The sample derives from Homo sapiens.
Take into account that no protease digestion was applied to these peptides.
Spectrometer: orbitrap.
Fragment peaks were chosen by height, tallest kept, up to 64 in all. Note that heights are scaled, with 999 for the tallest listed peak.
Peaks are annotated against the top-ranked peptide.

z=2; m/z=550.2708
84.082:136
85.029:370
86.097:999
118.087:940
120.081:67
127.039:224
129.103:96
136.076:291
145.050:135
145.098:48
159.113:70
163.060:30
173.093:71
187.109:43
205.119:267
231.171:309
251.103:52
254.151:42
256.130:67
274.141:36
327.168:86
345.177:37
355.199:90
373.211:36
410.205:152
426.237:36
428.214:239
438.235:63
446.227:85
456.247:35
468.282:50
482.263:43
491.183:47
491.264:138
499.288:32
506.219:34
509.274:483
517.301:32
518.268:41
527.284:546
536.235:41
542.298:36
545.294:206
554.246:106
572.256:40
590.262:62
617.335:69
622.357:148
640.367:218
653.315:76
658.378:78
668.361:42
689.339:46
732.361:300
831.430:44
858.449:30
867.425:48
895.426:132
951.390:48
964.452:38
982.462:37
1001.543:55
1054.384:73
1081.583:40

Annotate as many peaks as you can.
immonium L/I at 86.097, y1 at 118.087, b6 at 732.361, immonium Y at 136.076, y2 at 205.119, immonium K-NH3 at 84.082, b7 at 895.426, b5 at 617.335, a7 at 867.425, int M(ox)EVD at 491.183, b7-CH4SO at 831.430, y2-H2O at 187.109, b6-CH4SO at 668.361, b4 at 518.268, b8-H2O at 964.452, b8 at 982.462

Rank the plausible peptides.
KIM(ox)EVDYSV, very strong, 99%

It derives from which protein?
Insulin-like growth factor 2 mRNA-binding protein 2 (IGF2BP2, Q9Y6M1), residues 67 to 75.

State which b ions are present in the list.
b4, b5, b6, b7 and b8.

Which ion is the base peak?
For m/z 86.097, the assignment is immonium L/I: the immonium ion of leucine or isoleucine.

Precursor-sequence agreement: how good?
The theoretical m/z is 550.2706, which gives an error of +0.3 ppm.